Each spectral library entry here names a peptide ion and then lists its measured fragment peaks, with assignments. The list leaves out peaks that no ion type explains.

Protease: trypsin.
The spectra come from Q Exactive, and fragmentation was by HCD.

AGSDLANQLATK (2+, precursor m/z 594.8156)
84.045,16 immonium Q-NH3
84.082,28 immonium K-NH3
86.097,100 immonium L/I
87.056,9 immonium N
101.072,24 a2
129.066,24 b2
129.103,53 y1-H2O
130.087,16 y1-NH3
147.113,38 y1
198.088,19 b3-H2O
216.098,13 b3
248.161,14 y2
301.188,50 y3-H2O
313.114,12 b4-H2O
314.147,8 internal-ANQ
319.198,15 y3
331.125,9 b4
432.282,10 y4
674.384,14 y6
745.421,33 y7
Estimated confidence: high